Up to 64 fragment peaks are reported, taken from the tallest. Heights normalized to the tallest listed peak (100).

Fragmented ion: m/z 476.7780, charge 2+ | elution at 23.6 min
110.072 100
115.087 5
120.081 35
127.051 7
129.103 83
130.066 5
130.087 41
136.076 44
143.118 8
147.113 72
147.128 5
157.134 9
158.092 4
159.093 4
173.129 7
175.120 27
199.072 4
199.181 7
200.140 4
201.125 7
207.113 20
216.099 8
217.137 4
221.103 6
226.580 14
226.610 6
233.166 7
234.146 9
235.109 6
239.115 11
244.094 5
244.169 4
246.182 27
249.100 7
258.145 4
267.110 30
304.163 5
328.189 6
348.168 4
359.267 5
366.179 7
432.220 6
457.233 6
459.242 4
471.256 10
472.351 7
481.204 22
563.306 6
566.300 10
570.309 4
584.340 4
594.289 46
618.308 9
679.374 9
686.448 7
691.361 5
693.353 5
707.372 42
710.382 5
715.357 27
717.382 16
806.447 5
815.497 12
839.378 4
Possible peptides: {"HEVDLLVK": "99%"}
PTMs: none | Theoretical neutral mass: 951.5389 Da | Error: +2.6 ppm | Bond coverage: 7 of 7 | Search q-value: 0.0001 | Source protein: Serine/threonine-protein kinase VIK (VIK, Q9XI87) | Taxon: Arabidopsis thaliana | Observed mass: 951.541 Da | Residues whose order the peaks leave open: none
Marked peaks:
- 147.113: y1
- 246.182: y2
- 359.267: y3
- 472.351: y4
- 686.448: y6
- 815.497: y7
- 267.110: b2
- 366.179: b3
- 481.204: b4
- 594.289: b5
- 707.372: b6
- 806.447: b7
- 129.103: y1-H2O
- 130.087: y1-NH3
- 249.100: b2-H2O
- 348.168: b3-H2O
- 239.115: a2
- 328.189: internal-VDL
- 457.233: internal-EVDL
- 110.072: immonium H

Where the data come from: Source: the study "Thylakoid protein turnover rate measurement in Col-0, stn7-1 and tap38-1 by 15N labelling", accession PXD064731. In terms of species, the sample is from Arabidopsis thaliana. Sample conditions: strain: Col-0; genotype: wild type; treatment: 15N metabolic labelling. Digestion enzyme: trypsin. Note that the data were acquired on Orbitrap Exploris 240 with HCD fragmentation.